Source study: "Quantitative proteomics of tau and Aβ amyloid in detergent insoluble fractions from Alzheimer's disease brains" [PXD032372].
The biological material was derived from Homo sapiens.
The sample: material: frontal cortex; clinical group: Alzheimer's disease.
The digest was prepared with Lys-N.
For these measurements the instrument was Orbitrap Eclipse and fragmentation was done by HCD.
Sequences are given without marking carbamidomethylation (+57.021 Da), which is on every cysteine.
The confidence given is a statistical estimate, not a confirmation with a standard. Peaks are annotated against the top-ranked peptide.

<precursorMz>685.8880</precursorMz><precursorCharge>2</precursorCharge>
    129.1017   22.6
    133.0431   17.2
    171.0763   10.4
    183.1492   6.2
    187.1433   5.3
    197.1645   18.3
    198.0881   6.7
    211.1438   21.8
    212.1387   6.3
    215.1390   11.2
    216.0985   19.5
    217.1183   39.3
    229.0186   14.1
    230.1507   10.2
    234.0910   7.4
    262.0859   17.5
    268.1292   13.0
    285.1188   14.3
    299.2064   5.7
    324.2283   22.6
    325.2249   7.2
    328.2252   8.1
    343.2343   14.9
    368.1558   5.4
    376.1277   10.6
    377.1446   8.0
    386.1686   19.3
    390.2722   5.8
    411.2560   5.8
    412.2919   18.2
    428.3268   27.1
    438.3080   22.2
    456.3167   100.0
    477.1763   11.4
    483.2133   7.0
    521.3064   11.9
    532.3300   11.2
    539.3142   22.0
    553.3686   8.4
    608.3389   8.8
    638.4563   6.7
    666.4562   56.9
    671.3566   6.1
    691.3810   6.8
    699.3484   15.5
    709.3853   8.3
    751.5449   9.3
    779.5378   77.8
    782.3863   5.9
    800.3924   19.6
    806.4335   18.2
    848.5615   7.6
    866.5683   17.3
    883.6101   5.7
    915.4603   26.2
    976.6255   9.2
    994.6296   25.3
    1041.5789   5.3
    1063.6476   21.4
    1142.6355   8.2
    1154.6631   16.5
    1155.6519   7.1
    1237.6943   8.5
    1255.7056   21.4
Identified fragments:
* 217.1183 = y2
* 377.1446 = y3
* 915.4603 = y8
* 230.1507 = b2
* 343.2343 = b3
* 456.3167 = b4
* 553.3686 = b5
* 666.4562 = b6
* 779.5378 = b7
* 390.2722 = b7++
* 866.5683 = b8
* 994.6296 = b9
* 1154.6631 = b10
* 1255.7056 = b11
* 800.3924 = y7-H2O
* 212.1387 = b2-H2O
* 325.2249 = b3-H2O
* 438.3080 = b4-H2O
* 848.5615 = b8-H2O
* 976.6255 = b9-H2O
* 1237.6943 = b11-H2O
* 638.4563 = a6
* 751.5449 = a7
* 183.1492 = internal IP-CO
* 187.1433 = internal TI-CO
* 198.0881 = internal SQ-H2O
* 211.1438 = internal IP
* 215.1390 = internal TI
* 216.0985 = internal SQ
* 234.0910 = internal CT-CO
* 262.0859 = internal CT
* 324.2283 = internal IIP
* 328.2252 = internal TII
* 376.1277 = internal SQC
* 477.1763 = internal SQCT
* 539.3142 = internal PLISQ
* 699.3484 = internal PLISQC
* 133.0431 = immonium C(cam)
Candidates:
- KTIIPLISQCTP (confidence 99%)
PTMs: only the fixed ones
Chemical formula: C61H107N15O18S
Theoretical neutral mass: 1369.7639 Da
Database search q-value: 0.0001
Neutral mass: 1369.761 Da
Residues whose order the peaks leave open: K1-T2